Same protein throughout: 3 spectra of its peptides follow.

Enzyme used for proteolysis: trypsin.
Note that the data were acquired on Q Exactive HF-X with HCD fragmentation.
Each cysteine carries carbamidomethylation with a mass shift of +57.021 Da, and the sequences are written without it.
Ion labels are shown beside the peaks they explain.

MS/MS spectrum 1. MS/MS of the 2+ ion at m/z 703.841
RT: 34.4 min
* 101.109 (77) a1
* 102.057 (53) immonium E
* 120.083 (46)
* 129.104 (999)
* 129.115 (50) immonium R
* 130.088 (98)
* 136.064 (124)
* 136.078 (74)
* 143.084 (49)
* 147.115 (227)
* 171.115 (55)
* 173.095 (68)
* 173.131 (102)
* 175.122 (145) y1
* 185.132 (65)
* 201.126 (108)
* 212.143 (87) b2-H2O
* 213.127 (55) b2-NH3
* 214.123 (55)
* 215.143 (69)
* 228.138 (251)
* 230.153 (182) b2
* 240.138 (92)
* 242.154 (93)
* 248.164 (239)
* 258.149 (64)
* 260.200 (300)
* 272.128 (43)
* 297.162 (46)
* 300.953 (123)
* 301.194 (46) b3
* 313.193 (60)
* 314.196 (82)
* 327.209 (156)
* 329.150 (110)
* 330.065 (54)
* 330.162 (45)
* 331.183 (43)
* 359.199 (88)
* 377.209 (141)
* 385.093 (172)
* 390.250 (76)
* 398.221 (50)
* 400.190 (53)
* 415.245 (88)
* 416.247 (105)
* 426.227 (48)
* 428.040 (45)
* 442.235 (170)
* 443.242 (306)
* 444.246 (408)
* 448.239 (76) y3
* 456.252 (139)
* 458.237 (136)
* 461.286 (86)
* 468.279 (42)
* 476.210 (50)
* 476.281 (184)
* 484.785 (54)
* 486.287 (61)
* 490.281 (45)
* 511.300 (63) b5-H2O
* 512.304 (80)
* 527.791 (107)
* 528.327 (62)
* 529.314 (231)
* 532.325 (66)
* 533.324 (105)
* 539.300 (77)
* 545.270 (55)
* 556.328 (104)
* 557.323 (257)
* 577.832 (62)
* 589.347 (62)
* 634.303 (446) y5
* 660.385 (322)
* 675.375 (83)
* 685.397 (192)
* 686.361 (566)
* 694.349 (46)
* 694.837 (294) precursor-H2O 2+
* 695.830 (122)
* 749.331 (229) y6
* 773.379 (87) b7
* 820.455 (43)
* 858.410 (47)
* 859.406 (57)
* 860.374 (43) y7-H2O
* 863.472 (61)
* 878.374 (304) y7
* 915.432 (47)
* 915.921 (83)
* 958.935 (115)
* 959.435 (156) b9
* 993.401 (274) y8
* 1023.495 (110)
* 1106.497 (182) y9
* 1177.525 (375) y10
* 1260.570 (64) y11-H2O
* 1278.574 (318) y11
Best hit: KTALDEN[Deamidated]GEWSR (99%)

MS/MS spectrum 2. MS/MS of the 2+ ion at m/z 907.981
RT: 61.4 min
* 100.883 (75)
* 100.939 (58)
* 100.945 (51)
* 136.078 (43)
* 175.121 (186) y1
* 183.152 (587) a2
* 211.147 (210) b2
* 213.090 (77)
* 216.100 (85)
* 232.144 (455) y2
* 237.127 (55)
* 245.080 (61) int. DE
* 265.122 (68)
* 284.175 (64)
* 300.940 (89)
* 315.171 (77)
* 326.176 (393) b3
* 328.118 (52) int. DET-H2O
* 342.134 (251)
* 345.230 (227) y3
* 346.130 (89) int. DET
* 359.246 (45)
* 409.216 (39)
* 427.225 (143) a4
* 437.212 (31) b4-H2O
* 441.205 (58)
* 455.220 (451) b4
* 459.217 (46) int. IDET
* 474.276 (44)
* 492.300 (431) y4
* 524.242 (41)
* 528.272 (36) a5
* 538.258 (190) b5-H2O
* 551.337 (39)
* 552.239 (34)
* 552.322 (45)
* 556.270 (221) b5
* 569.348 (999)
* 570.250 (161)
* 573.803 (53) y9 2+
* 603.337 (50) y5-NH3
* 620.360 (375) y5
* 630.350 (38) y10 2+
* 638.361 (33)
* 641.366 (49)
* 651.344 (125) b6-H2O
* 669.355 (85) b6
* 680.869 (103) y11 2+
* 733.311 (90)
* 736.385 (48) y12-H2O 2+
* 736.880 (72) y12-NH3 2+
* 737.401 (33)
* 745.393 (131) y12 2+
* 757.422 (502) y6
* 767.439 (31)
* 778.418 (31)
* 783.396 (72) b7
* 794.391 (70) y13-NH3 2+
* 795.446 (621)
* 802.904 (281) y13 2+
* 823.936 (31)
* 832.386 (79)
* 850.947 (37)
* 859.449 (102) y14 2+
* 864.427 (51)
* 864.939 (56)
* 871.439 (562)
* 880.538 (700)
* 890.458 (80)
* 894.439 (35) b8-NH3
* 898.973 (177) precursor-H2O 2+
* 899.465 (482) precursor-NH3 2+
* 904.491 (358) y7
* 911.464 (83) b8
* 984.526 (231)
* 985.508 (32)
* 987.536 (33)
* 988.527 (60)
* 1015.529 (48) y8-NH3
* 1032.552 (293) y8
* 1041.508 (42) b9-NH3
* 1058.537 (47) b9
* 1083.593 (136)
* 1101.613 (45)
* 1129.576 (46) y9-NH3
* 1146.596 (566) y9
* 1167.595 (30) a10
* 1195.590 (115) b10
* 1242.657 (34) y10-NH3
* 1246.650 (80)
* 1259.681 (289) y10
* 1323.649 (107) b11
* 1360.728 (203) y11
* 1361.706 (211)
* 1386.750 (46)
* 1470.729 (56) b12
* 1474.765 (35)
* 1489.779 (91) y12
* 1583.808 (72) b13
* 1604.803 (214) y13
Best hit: PIDETLNQFHQFLGR (99%)

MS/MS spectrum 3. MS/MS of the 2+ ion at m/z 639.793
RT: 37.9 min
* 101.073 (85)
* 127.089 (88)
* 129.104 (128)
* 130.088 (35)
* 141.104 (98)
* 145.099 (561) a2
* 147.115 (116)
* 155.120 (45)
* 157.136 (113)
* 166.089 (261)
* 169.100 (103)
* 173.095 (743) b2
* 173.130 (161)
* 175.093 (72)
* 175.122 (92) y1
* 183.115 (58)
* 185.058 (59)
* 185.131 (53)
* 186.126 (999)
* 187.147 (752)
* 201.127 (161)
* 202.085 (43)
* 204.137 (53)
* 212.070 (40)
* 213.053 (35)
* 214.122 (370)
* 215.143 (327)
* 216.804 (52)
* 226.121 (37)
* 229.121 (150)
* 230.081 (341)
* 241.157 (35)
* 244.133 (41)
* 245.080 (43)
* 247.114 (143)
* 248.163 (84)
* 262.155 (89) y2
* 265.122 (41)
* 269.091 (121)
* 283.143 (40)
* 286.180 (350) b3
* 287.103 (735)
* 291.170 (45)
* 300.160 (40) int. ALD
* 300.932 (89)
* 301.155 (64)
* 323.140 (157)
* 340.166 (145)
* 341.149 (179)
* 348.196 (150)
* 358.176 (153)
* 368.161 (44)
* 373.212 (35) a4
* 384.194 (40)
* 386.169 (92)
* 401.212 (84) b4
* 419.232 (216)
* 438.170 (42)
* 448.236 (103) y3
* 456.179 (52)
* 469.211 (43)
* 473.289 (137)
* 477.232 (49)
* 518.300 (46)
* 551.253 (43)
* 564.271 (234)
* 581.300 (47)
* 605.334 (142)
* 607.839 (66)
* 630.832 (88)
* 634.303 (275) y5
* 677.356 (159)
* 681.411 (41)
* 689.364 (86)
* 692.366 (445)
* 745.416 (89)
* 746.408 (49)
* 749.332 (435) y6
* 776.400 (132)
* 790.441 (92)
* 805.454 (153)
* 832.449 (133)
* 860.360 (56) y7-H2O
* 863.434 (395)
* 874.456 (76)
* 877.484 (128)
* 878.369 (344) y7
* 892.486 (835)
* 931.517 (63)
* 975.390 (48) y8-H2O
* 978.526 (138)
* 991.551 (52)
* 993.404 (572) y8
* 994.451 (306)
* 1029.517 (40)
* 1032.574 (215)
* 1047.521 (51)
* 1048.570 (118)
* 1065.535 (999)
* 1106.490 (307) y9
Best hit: TALDEN[Deamidated]GEWSR (99%)

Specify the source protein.
Glycine--tRNA ligase beta subunit (glyS, A0A1D2LCX4, Brochothrix thermosphacta).

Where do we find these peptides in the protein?
KTALDENGEWSR (77-88), TALDENGEWSR (78-88), PIDETLNQFHQFLGR (519-533).

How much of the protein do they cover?
4% coverage, from 27 of 688 residues.